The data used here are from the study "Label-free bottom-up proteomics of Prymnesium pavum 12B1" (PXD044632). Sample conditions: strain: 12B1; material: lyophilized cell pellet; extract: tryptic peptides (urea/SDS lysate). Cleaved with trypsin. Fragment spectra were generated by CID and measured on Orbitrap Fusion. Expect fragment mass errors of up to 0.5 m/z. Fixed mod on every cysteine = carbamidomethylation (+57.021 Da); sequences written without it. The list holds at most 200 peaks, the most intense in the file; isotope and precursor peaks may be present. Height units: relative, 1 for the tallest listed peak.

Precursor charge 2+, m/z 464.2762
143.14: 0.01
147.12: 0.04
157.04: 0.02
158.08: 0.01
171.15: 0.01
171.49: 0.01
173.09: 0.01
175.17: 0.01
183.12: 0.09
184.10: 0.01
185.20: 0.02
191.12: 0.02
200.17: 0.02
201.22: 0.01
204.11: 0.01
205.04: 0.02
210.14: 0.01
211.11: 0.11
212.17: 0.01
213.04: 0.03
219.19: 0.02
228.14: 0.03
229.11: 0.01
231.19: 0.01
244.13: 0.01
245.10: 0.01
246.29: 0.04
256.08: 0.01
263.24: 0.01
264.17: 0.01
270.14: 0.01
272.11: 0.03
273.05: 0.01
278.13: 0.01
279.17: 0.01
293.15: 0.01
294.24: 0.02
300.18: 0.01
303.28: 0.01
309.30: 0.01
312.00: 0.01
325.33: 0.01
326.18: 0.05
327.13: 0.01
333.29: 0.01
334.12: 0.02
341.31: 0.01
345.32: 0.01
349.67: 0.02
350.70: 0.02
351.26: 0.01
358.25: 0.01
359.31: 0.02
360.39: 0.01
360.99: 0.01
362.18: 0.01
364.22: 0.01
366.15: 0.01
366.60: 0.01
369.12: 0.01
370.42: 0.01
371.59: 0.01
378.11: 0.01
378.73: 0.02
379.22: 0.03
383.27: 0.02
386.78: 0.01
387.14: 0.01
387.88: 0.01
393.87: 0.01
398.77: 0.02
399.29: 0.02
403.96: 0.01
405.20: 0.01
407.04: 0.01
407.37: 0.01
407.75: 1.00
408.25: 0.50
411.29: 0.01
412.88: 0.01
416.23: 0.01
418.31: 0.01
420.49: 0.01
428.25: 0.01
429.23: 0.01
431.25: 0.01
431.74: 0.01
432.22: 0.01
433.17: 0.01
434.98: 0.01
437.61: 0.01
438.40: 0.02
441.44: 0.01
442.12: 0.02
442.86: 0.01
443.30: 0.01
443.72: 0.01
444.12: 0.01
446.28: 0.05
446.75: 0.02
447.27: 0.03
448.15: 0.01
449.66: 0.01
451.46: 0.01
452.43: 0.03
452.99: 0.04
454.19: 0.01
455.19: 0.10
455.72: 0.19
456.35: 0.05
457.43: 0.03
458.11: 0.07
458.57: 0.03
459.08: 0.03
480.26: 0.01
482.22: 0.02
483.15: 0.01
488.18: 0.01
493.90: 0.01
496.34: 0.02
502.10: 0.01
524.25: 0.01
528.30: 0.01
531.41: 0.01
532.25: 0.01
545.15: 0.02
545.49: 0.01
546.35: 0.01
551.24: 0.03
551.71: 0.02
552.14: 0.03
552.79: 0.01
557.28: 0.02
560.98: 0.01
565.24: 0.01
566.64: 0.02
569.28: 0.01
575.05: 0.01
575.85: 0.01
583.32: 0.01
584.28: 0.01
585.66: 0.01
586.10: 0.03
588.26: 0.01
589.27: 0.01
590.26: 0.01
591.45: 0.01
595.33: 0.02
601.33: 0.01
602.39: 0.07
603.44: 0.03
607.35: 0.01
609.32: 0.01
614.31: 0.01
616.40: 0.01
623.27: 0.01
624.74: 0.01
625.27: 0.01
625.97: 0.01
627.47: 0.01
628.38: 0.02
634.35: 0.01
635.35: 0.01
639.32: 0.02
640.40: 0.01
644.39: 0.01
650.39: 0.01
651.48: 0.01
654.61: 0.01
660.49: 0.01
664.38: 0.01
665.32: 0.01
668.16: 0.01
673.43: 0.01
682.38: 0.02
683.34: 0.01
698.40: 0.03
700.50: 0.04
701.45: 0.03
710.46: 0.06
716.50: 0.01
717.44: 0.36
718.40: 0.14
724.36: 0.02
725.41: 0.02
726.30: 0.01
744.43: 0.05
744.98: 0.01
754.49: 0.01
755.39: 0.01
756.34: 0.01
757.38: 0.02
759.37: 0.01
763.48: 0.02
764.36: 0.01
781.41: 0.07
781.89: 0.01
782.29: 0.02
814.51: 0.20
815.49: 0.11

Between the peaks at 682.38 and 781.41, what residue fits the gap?
Between the peaks lies a gap of 99.03, matching valine (V), for which the residue mass is 99.07.

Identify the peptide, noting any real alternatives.
1. LPDGVTVVK (confident)

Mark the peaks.
147.12 is y1+; 183.12 is a2+; 211.11 is b2+; 228.14 is y2-H2O+; 246.29 is y2+; 326.18 is b3+; 407.75 is y8++; 446.28 is y4+; 455.19 is precursor-H2O++; 482.22 is b5+; 483.15 is b5+ M+1; 602.39 is y6+; 603.44 is y6+ M+1; 682.38 is b7+; 683.34 is b7+ M+1; 717.44 is y7+; 718.40 is y7+ M+1; 763.48 is b8-H2O+; 764.36 is b8-H2O+ M+1; 781.41 is b8+; 814.51 is y8+; 815.49 is y8+ M+1

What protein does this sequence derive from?
PH domain-containing protein (AB1Y20_014617, A0AB34ICK0), residues 20 to 28.

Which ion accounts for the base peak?
The ion observed at m/z 407.75 is y8++. It represents the last 8 residues (PDGVTVVK), charge 2+.

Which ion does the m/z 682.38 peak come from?
That peak, m/z 682.38, is b7+: the first 7 residues (LPDGVTV), charge 1+.